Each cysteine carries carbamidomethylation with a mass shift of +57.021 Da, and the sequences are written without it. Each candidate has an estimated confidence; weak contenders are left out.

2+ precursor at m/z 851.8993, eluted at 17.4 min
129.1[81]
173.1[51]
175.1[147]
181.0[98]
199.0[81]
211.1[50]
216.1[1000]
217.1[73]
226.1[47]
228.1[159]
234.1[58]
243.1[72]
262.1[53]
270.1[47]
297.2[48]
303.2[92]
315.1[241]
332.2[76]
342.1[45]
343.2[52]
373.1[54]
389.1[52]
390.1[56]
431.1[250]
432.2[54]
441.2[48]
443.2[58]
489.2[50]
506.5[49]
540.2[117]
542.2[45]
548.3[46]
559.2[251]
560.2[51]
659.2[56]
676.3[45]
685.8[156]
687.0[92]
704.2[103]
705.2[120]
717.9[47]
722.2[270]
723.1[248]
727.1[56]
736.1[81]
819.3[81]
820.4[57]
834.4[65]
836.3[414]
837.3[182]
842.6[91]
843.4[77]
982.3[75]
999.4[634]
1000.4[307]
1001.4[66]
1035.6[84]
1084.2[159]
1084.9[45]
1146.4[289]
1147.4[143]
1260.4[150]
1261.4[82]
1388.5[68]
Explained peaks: 175.1 [y1 +R]; 303.2 [y2 +Q]; 431.1 [y3 +Q]; 559.2 [y4 +Q]; 722.2 [y5 +Y]; 836.3 [y6 +N]; 999.4 [y7 +Y]; 1146.4 [y8 +F]; 1260.4 [y9 +N]; 1388.5 [y10 +Q]; 216.1 [b2 +SQ]; 315.1 [b3 +V]; 443.2 [b4 +Q]; 542.2 [y4-NH3]; 705.2 [y5-NH3]; 819.3 [y6-NH3]; 982.3 [y7-NH3]; 199.0 [b2-NH3]; 297.2 [b3-H2O]; 540.2 [b5-NH3]; 676.3 [a6]; 704.2 [b6 or y5-H2O]; 842.6 [p-H2O++]; 432.2 [y3 iso1]; 560.2 [y4 iso1]; 837.3 [y6 iso1]; 1000.4 [y7 iso1]; 1147.4 [y8 iso1]; 1261.4 [y9 iso1]
Putative peptide: SQVQNFYNYQQQR
Reliability: secure, 99%
Close rivals: none
Modifications: none; Formula: C74H107N23O24; Theoretical neutral mass: 1701.7859 Da; Intensity explained: 68%; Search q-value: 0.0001; From protein: CDK2-associated protein 1, isoform B (CDK2AP1, M9PEA2); Order taken from the database: S1-Q2

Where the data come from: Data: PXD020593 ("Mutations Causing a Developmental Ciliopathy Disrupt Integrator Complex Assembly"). The study covers Drosophila melanogaster and Homo sapiens. The sample: strain: S2. Digest: trypsin. Instrument | Orbitrap Fusion. Fragment m/z values are accurate only to about 0.5.